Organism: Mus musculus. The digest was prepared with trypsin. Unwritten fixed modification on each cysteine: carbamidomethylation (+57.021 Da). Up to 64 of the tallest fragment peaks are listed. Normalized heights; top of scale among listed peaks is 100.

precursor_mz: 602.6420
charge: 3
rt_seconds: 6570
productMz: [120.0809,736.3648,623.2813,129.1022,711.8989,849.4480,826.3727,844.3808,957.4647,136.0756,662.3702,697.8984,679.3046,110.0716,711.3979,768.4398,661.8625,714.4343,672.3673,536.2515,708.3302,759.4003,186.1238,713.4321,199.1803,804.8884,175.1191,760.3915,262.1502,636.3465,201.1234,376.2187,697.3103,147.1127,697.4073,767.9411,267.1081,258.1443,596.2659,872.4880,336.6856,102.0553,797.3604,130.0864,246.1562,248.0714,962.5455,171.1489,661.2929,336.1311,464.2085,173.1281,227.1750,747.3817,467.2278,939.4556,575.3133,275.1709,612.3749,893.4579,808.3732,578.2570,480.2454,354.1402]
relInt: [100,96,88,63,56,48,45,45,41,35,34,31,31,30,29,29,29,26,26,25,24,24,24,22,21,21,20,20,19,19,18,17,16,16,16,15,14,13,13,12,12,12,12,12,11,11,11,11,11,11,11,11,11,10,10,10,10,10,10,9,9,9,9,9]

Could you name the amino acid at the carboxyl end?
K, that is, lysine.

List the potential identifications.
EHSIETFLILSCTQK
Assignment confidence: very high, 99%

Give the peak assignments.
102.06 → a1+
110.07 → Imm-H
120.08 → Imm-F
129.10 → y1-H2O+
130.09 → y1-NH3+
147.11 → y1+
173.13 → SI-CO internal
199.18 → LI-CO internal
201.12 → SI internal
227.18 → LI internal
248.07 → SC internal
258.14 → y2-NH3+
267.11 → b2+
275.17 → y2+
336.13 → b3-H2O+
354.14 → b3+
376.22 → y3+
467.23 → b4+
536.25 → y4+
578.26 → b5-H2O+
596.27 → b5+
623.28 → y5+
679.30 → b6-H2O+
697.31 → b6+
736.36 → y6+
826.37 → b7-H2O+
844.38 → b7+
849.45 → y7+
939.46 → b8-H2O+
957.46 → b8+
Probable second peptide in the scan: RLVSRPQDALEGVILSPSLEAR, charge 4, m/z 602.34; its peaks: y1+ 175.12, y2+ 246.16, y5+ 575.31, y6+ 672.37, y7+ 759.40, y8+ 872.49